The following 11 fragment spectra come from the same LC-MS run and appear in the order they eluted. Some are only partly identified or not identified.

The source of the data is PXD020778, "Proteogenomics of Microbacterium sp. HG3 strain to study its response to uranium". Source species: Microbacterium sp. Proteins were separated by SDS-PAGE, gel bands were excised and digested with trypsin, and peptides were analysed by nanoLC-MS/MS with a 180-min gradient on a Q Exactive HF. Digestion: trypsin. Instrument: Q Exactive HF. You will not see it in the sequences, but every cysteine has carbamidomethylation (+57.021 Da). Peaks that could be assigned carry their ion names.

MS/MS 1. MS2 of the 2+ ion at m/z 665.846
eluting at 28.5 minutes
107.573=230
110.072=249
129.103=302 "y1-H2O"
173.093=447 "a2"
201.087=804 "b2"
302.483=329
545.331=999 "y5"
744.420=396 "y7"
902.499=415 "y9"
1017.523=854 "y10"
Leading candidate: EALDSAAQPSTLK
How sure: good

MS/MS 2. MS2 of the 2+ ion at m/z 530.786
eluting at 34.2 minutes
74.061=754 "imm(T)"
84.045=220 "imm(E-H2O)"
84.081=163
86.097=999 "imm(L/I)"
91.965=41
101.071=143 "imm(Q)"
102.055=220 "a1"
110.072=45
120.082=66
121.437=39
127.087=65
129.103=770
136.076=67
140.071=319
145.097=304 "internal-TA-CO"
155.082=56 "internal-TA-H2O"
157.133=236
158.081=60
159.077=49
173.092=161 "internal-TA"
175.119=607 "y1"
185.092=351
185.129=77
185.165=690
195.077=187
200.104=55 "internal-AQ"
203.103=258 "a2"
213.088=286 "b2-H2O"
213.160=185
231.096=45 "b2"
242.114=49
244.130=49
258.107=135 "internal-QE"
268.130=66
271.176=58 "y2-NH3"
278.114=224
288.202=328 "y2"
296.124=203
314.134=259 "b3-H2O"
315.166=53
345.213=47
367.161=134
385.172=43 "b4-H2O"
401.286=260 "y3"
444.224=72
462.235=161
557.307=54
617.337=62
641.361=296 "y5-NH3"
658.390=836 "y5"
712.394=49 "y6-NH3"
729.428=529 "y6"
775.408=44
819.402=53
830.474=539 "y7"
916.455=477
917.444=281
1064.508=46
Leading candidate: ETTAQEILR
How sure: firm

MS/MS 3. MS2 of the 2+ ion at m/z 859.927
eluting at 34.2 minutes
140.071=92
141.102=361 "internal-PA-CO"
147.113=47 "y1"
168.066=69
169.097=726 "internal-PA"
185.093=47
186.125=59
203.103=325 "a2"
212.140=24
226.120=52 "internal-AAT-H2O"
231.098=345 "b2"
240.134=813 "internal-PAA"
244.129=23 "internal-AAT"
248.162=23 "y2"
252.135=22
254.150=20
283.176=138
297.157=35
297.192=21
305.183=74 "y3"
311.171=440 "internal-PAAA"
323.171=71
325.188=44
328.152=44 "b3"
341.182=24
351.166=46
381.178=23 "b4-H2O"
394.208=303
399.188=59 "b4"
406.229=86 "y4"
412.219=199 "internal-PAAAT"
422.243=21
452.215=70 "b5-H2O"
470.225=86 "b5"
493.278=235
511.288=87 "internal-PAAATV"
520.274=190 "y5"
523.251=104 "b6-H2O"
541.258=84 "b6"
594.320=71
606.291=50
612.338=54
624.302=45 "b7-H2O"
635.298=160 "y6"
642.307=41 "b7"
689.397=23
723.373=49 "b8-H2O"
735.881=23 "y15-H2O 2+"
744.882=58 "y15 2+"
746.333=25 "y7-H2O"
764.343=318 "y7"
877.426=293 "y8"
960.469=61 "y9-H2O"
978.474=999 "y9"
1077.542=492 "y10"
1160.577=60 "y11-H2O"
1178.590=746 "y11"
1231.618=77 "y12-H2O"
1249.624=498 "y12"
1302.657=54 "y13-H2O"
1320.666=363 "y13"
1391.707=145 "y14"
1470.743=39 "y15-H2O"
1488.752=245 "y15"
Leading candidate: TEPAAATVTIEDNTGTK
How sure: firm

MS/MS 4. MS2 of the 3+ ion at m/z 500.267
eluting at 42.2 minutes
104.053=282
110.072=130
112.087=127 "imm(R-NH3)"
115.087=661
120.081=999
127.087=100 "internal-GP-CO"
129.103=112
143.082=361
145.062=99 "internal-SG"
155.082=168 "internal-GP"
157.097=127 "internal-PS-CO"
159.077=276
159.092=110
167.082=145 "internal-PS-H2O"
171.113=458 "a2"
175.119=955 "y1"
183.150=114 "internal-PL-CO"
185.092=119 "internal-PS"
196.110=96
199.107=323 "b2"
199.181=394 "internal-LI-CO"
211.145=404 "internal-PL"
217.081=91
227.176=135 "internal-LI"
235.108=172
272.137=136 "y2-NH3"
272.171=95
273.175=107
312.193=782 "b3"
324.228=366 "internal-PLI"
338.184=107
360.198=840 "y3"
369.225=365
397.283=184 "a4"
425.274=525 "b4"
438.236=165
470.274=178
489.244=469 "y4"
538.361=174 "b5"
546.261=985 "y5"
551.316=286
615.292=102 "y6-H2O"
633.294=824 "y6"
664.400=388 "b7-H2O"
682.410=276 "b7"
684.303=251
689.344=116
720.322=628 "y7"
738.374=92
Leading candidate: TPLIISGPSSGEANR
How sure: firm

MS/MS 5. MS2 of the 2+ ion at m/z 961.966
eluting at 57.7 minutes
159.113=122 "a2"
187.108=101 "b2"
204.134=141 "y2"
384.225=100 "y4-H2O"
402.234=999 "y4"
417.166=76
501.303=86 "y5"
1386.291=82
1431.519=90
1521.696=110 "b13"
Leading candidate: SVDDMKDDFIQQVPTGK
How sure: good

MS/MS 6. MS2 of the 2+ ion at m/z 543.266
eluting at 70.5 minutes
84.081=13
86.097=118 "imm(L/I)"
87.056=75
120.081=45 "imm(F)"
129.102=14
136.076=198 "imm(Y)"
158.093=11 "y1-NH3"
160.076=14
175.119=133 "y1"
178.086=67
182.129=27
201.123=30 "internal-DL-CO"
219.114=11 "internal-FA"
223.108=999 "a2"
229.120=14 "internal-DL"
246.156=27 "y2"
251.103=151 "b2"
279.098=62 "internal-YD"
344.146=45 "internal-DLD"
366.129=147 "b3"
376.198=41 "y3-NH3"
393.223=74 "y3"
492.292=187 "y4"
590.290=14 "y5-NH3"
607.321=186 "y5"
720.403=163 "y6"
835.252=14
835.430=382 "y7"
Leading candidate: SYDLDVFAR
How sure: firm

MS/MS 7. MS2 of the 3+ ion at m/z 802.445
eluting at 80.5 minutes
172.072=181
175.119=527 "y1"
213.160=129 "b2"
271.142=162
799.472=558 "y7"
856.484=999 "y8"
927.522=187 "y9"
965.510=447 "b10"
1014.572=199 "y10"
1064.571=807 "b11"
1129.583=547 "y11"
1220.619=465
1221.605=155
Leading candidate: VLTSHADIAGVIVDSAGPSIVVER
How sure: good

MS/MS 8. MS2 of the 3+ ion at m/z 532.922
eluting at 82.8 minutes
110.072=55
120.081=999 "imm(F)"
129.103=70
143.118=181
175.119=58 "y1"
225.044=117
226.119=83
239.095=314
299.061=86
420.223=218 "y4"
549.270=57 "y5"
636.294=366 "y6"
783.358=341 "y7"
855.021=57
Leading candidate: DGVDAATALFSESTGR
How sure: fair
Other possibilities: DGVDATAALFSESTGR - speculative
Different peptides fit this precursor.

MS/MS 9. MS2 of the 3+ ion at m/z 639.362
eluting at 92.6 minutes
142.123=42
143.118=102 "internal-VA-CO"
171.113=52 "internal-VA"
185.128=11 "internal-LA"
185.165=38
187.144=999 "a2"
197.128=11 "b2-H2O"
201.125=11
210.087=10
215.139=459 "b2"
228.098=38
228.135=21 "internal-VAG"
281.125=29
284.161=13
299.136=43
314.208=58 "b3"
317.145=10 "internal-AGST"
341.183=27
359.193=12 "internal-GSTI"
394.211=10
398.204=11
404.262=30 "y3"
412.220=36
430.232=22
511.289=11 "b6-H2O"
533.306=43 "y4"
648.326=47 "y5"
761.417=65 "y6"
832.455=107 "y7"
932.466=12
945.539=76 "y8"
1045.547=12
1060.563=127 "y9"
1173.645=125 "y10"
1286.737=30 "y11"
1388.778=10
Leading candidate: TLVAGSTILDLALDETRK
How sure: firm

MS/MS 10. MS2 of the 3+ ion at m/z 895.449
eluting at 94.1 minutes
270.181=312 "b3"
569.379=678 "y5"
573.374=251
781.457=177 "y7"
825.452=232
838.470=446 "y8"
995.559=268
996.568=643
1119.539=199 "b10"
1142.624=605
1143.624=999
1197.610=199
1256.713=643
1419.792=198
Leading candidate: LVGLQMYDAQIAGQGDDAGPDAPLIR
How sure: tentative
Probable second peptide in the scan: LGLSYLFVAHDLSVVR (2+), giving 573.374 [y5] | 825.452 [y7] | 995.559 [y9] | 1142.624 [y10]

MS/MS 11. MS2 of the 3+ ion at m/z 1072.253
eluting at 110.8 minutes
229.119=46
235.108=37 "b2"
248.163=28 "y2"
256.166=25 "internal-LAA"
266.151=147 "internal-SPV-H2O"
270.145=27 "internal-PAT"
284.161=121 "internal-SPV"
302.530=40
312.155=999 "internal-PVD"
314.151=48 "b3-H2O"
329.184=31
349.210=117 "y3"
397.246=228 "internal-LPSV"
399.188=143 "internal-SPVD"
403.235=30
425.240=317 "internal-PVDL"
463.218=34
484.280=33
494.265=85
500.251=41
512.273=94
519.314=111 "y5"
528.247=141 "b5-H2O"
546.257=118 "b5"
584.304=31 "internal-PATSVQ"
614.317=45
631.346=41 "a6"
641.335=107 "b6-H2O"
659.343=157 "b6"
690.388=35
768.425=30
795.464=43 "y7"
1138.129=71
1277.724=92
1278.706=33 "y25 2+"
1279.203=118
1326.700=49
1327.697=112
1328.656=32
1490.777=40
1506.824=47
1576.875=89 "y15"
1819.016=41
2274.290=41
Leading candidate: FSPVDLPSVPATSVQLAAGTPLRDYLGITTK
How sure: good